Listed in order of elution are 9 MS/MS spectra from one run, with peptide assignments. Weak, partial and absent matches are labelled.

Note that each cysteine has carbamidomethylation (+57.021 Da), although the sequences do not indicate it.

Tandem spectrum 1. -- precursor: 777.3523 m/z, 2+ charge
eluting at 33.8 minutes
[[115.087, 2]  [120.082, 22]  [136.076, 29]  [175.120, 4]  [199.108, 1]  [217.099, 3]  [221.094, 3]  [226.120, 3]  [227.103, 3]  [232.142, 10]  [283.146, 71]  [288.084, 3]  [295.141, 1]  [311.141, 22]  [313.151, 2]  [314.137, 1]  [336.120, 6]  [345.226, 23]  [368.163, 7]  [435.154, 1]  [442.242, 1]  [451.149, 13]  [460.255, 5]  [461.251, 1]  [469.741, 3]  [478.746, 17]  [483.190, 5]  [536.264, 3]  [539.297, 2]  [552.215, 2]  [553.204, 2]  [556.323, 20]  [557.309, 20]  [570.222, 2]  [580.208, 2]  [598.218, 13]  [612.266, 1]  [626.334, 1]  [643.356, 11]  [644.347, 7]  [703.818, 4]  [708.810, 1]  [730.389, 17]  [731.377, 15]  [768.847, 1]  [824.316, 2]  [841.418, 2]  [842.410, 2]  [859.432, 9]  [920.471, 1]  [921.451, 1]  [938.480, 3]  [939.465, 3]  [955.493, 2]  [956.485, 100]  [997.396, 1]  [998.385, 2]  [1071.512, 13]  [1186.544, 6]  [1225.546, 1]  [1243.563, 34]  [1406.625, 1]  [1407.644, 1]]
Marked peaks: imm F 120.082, imm Y 136.076, y1 175.120, int. YG 221.094, int. PQ 226.120, y2 232.142, a2 283.146, int. GDD 288.084, int. PQS-H2O 295.141, b2 311.141, int. PQS 313.151, int. YGD 336.120, y3 345.226, b3 368.163, y4-H2O 442.242, int. YGDD 451.149, y4 460.255, y9-H2O++ 469.741, y9++ 478.746, b4 483.190, y10++ 536.264, y5 557.309, a5 570.222, b5-H2O 580.208, b5 598.218, int. PQSSPN(+0.98) 612.266, y6-H2O 626.334, y13++ 703.818, y7 731.377, y8-H2O 841.418, y8-NH3 842.410, y8 859.432, y9-H2O 938.480, y9-NH3 939.465, y9 956.485, b9 997.396, y10 1071.512, y11 1186.544, y12-H2O 1225.546, y12 1243.563, y13 1406.625
Proposed sequence: FYGDDPQSSPN(+0.98)LGR (uncertain, 50%); else FYGDDPQ(+0.98)SSPNLGR (uncertain, 50%)
Protein: Aldehyde dehydrogenase family 3 member B1 (ALDH3B1, P43353) | Protein positions: 271-284 | Taxon: Homo sapiens

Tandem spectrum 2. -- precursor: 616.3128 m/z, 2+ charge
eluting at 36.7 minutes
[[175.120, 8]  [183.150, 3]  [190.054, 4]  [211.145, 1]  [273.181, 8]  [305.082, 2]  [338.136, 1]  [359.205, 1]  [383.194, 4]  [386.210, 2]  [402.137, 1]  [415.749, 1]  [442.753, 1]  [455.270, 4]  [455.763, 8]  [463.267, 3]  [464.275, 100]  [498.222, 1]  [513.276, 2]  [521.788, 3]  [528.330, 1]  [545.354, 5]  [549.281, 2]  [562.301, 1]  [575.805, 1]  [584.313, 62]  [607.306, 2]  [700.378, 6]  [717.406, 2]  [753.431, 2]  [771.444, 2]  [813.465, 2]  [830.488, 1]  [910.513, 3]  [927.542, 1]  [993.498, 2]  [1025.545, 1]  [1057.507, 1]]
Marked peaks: y1 175.120, int. PL-CO 183.150, b1 190.054, int. PL 211.145, b2 305.082, b3-CH4SO 338.136, y6++ 359.205, int. DPLG 383.194, b3 402.137, y7++ 415.749, y8-H2O++ 455.270, y8-NH3++ 455.763, y8++ 464.275, y9-NH3++ 513.276, y9++ 521.788, y4-NH3 528.330, y4 545.354, precursor-CH4SO++ 584.313, precursor-H2O++ 607.306, y6-NH3 700.378, y6 717.406, y7-NH3 813.465, y7 830.488, y8-NH3 910.513, y8 927.542, y9-NH3 1025.545, b9 1057.507
Proposed sequence: (+42.01)-M(+15.99)DPLGDTLRR (secure, 99%)
Elemental formula: C50H86N16O18S | Precursor error: +6.8 ppm | Protein: Aldehyde dehydrogenase family 3 member B1 (ALDH3B1, P43353) | Protein positions: 1-10 | Taxon: Homo sapiens

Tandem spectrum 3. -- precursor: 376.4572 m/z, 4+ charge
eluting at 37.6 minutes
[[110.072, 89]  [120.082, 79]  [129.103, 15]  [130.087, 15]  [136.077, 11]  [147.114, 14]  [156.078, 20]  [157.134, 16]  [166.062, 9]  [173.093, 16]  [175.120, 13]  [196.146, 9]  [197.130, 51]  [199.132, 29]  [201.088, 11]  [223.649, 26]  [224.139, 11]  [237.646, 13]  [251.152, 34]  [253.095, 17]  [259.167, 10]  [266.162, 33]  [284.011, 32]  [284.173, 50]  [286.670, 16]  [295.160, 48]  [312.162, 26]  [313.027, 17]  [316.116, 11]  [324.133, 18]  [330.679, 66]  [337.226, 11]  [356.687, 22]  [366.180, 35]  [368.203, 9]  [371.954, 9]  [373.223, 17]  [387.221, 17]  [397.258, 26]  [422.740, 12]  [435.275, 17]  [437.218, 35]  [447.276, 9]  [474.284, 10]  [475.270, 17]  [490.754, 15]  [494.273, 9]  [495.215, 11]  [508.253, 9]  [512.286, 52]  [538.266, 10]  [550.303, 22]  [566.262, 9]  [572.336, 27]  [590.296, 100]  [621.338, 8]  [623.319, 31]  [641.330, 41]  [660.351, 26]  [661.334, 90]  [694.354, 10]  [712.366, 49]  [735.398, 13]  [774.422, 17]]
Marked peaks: imm H 110.072, y1-H2O 129.103, y1-NH3 130.087, y1 147.114, int. AQ(+0.98)-CO 173.093, y3++ 199.132, int. AQ(+0.98) 201.088, b2-H2O 224.139, b4-H2O++ 237.646, int. LH 251.152, int. HD 253.095, y2-H2O 266.162, y2 284.173, b5-H2O++ 295.160, y5-H2O++ 312.162, int. AQ(+0.98)D 316.116, int. HDA 324.133, b6-H2O++ 330.679, b3-H2O 337.226, y6++ 356.687, int. LHD 366.180, precursor-H2O++++ 371.954, b7-H2O++ 387.221, y3 397.258, b8-H2O++ 422.740, int. LHDA 437.218, b4-H2O 474.284, b4-NH3 475.270, y4-H2O 494.273, y4 512.286, b5-NH3 590.296, y5-H2O 623.319, y5 641.330, b6-H2O 660.351, b6-NH3 661.334, y6-H2O 694.354, y6 712.366, b7-NH3 774.422
Proposed sequence: QLLHDALAQ(+0.98)DLHK (secure, 99%)
Elemental formula: C66H107N19O21 | Precursor error: +7.2 ppm | Protein: Aldehyde dehydrogenase family 3 member B1 (ALDH3B1, P43353) | Protein positions: 42-54 | Taxon: Homo sapiens

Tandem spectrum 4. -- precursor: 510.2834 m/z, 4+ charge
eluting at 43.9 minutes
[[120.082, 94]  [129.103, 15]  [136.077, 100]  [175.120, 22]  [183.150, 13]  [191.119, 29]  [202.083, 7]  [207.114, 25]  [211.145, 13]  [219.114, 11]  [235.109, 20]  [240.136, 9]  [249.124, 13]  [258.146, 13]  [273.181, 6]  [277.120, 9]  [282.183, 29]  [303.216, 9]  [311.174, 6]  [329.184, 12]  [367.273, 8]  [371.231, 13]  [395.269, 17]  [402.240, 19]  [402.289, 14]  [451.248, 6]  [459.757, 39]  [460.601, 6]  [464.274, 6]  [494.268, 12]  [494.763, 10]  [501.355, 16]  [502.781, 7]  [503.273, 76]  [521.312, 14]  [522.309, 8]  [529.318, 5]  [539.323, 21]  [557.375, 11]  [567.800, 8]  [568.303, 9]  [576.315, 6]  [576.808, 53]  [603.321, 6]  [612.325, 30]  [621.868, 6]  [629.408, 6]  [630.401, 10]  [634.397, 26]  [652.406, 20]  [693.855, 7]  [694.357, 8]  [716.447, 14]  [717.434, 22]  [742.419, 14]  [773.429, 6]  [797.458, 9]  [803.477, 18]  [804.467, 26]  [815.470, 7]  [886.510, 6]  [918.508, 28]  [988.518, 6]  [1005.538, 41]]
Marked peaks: imm F 120.082, imm Y 136.077, y1 175.120, int. PL-CO 183.150, int. AF-CO 191.119, int. YA-CO 207.114, int. PL 211.145, int. AF 219.114, int. YA 235.109, b2-H2O 240.136, b2 258.146, int. PLA 282.183, y2 303.216, int. PLAL 395.269, y7++ 402.240, y3 402.289, y8-NH3++ 451.248, y8++ 459.757, y9-H2O++ 494.268, y9-NH3++ 494.763, y4 501.355, y9++ 503.273, b5-H2O 521.312, b5 539.323, y10-H2O++ 567.800, y10-H2O++ isotope 568.303, y10++ 576.808, y11-H2O++ 603.321, y11++ 612.325, y5 629.408, b6-H2O 634.397, b6 652.406, y12++ 693.855, y12++ isotope 694.357, y6 716.447, b7-H2O 797.458, y7 803.477, b7 815.470, b8 886.510, y8 918.508, y9-NH3 988.518, y9 1005.538
Proposed sequence: EKPLALYAFSN(+0.98)SSQVVKR (probable, 85%); else EKPLALYAFSNSSQ(+0.98)VVKR (outside chance, 10%)
Elemental formula: C92H148N24O28 | Precursor error: +7.4 ppm | Protein: Aldehyde dehydrogenase family 3 member B1 (ALDH3B1, P43353) | Protein positions: 359-376 | Taxon: Homo sapiens

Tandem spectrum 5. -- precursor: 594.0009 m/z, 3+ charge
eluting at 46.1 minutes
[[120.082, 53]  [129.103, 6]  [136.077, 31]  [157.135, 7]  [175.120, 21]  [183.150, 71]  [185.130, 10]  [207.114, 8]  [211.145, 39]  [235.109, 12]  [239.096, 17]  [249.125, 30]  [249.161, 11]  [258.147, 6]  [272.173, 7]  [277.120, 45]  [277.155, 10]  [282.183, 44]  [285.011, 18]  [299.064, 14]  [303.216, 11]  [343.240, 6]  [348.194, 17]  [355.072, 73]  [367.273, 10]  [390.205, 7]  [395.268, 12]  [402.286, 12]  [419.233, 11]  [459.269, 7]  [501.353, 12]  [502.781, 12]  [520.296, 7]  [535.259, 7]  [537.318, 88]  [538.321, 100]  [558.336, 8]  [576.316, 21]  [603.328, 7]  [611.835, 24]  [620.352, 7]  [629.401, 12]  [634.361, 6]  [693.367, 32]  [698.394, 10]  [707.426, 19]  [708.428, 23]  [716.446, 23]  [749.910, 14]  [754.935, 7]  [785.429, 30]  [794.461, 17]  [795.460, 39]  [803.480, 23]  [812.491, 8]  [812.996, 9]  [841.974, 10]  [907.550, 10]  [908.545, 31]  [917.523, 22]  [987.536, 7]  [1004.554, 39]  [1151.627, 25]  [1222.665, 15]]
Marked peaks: imm F 120.082, imm Y 136.077, int. LA-CO 157.135, y1 175.120, a2 183.150, int. LA 185.130, int. YA-CO 207.114, b2 211.145, int. YA 235.109, int. LY-CO 249.161, int. LY 277.155, b3 282.183, y2 303.216, int. ALY 348.194, a4 367.273, b4 395.268, y3 402.286, int. ALYA 419.233, y8++ 459.269, y4 501.353, y9++ 502.781, b5 558.336, y10++ 576.316, y11++ 611.835, y12++ 693.367, y6 716.446, y13++ 749.910, y14++ 785.429, y7 803.480, y15++ 841.974, y8 917.523, y9-NH3 987.536, y9 1004.554, y10 1151.627, y11 1222.665
Proposed sequence: PLALYAFSNSSQVVKR (secure, 99%)
Elemental formula: C81H130N22O23 | Precursor error: +7.3 ppm | Protein: Aldehyde dehydrogenase family 3 member B1 (ALDH3B1, P43353) | Protein positions: 361-376 | Taxon: Homo sapiens

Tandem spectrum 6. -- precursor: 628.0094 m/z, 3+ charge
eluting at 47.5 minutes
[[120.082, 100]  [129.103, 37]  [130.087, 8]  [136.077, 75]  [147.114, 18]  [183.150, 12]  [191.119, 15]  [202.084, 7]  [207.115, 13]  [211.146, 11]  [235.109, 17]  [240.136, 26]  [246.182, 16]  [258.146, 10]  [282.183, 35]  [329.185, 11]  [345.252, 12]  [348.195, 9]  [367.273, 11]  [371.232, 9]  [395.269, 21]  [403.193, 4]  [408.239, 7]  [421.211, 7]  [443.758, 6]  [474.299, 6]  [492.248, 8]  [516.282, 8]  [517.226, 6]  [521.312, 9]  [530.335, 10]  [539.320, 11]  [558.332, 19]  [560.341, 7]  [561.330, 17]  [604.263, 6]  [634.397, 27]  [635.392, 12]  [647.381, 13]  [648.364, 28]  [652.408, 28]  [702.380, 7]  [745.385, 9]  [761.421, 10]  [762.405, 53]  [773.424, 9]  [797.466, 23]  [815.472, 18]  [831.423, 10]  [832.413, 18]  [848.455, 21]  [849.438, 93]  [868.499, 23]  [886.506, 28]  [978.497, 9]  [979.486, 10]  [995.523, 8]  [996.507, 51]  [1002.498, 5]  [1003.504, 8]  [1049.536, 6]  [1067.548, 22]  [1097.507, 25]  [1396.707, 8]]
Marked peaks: imm F 120.082, y1-H2O 129.103, y1-NH3 130.087, imm Y 136.077, y1 147.114, int. PL-CO 183.150, int. SN 202.084, int. YA-CO 207.115, int. PL 211.146, int. YA 235.109, b2-H2O 240.136, y2 246.182, b2 258.146, int. PLA 282.183, y3 345.252, int. ALY 348.195, int. PLAL 395.269, b7++ 408.239, b8++ 443.758, y4 474.299, b5-H2O 521.312, b5 539.320, int. PLALY 558.332, y5 561.330, b6-H2O 634.397, y6 648.364, b6 652.408, y7-NH3 745.385, y7 762.405, b7-H2O 797.466, b7 815.472, y8-H2O 831.423, y8-NH3 832.413, y8 849.438, b8-H2O 868.499, b8 886.506, y9-H2O 978.497, y9-NH3 979.486, y9 996.507, y10-H2O 1049.536, y10 1067.548, y13-H2O 1396.707
Proposed sequence: EKPLALYAFSNSSQ(+0.98)VVK (secure, 98%)
Elemental formula: C86H136N20O27 | Precursor error: +9.5 ppm | Protein: Aldehyde dehydrogenase family 3 member B1 (ALDH3B1, P43353) | Protein positions: 359-375 | Taxon: Homo sapiens

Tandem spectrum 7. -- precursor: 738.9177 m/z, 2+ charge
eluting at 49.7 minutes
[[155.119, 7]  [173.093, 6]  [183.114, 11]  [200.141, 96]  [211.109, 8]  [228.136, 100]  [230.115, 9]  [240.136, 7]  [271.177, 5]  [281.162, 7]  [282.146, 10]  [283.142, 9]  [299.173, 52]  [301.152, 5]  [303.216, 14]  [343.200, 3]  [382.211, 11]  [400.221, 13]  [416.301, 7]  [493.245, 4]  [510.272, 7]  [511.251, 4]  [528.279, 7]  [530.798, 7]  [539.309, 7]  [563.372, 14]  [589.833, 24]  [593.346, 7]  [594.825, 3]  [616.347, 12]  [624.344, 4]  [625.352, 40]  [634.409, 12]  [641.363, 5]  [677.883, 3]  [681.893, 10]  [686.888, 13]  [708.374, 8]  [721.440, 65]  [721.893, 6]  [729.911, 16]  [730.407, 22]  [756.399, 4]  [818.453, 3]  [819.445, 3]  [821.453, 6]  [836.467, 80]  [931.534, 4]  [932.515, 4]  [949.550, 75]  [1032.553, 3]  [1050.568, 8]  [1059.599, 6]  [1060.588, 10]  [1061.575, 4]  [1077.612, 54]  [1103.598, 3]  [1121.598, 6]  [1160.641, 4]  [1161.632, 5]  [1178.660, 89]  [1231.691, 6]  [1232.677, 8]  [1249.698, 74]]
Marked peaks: int. AT 173.093, a2 200.141, b2-NH3 211.109, b2 228.136, int. TQ 230.115, a3 271.177, b3-H2O 281.162, b3-NH3 282.146, int. ATQ-H2O 283.142, b3 299.173, int. ATQ 301.152, y2 303.216, int. TQL 343.200, b4-H2O 382.211, b4 400.221, y3 416.301, b5-H2O 510.272, b5-NH3 511.251, b5 528.279, y9-NH3++ 530.798, y9++ 539.309, y4 563.372, y10++ 589.833, y11-H2O++ 616.347, b6-NH3 624.344, y11++ 625.352, y5 634.409, b6 641.363, y12++ 681.893, y6 721.440, precursor-H2O++ 729.911, precursor-NH3++ 730.407, b7 756.399, y7-H2O 818.453, y7-NH3 819.445, y7 836.467, y8-H2O 931.534, y8 949.550, y9-H2O 1059.599, y9-NH3 1060.588, y9 1077.612, y10-H2O 1160.641, y10-NH3 1161.632, y10 1178.660, y11-H2O 1231.691, y11-NH3 1232.677, y11 1249.698
Proposed sequence: NLATQLDSAFIRK (secure, 99%)
Elemental formula: C65H109N19O20 | Precursor error: +7.6 ppm | Protein: Aldehyde dehydrogenase family 3 member B1 (ALDH3B1, P43353) | Protein positions: 90-102 | Taxon: Homo sapiens

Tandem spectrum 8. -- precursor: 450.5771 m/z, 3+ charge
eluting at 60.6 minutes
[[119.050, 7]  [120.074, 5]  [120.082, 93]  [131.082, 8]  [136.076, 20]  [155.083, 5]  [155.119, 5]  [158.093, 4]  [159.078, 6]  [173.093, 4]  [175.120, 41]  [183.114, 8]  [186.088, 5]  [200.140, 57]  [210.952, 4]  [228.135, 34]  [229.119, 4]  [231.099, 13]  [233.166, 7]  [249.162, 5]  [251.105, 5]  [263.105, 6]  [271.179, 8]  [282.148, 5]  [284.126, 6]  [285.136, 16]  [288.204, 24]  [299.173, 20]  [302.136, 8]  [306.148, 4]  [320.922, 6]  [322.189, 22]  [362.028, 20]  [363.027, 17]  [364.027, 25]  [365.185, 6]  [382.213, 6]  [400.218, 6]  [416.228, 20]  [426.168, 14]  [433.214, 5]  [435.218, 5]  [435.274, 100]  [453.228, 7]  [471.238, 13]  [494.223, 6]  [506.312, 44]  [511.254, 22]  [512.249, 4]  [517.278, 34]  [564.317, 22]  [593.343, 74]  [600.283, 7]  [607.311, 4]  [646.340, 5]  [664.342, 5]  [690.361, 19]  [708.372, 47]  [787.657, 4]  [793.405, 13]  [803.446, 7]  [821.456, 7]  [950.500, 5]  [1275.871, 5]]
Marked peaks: imm F 120.082, int. SA-CO 131.082, int. AT-H2O 155.083, y1-NH3 158.093, int. SA 159.078, int. AT 173.093, y1 175.120, a2 200.140, b2 228.135, int. LD 229.119, int. TQ(+0.98) 231.099, a3 271.179, b3-NH3 282.148, int. ATQ(+0.98)-H2O 284.126, y2 288.204, b3 299.173, int. ATQ(+0.98) 302.136, int. SAF 306.148, b4-H2O 382.213, b4 400.218, y3 435.274, y4 506.312, b5-H2O 511.254, y9-H2O++ 517.278, y5 593.343, y6-H2O 690.361, y6 708.372, y7-H2O 803.446, y7 821.456, y8 950.500
Proposed sequence: NLATQ(+0.98)LDSAFIR (secure, 99%)
Elemental formula: C59H96N16O20 | Precursor error: +8.0 ppm | Protein: Aldehyde dehydrogenase family 3 member B1 (ALDH3B1, P43353) | Protein positions: 90-101 | Taxon: Homo sapiens

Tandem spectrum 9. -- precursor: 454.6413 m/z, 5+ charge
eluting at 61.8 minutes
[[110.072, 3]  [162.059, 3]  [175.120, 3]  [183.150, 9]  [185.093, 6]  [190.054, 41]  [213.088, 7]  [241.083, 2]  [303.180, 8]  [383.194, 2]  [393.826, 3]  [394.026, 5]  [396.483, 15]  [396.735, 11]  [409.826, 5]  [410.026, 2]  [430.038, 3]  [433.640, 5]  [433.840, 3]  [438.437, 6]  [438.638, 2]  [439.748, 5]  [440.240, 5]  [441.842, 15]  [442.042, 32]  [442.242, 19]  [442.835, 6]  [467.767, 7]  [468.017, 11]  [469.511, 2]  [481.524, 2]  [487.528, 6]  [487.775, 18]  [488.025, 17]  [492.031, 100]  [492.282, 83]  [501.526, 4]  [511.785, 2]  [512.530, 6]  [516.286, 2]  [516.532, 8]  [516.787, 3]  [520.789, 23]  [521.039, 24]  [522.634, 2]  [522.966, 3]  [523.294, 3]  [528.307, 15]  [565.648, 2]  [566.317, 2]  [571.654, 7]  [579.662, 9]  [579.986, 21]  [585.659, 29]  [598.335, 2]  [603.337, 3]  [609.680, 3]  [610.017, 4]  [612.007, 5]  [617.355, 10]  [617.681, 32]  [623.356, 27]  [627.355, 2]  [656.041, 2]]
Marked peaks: imm H 110.072, a1 162.059, y1 175.120, b1 190.054, b2-CH4SO 241.083, y3 303.180, y17^5 393.826, y17^5 isotope 394.026, y4 440.240, precursor-CH4SO^5 441.842, precursor-CH4SO^5 isotope 442.042, precursor-CH4SO^5 2nd isotope 442.242, y13+++ 528.307, y15+++ 585.659, y10-NH3++ 598.335, y16+++ 623.356
Proposed sequence: (+42.01)-M(+15.99)DPLGDTLRRLREAFHAGR (probable, 90%)
Elemental formula: C96H157N33O29S | Precursor error: +6.8 ppm | Protein: Aldehyde dehydrogenase family 3 member B1 (ALDH3B1, P43353) | Protein positions: 1-19 | Taxon: Homo sapiens

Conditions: Sample origin: Homo sapiens. Peptides were generated by digestion with trypsin. Fragmentation technique: HCD.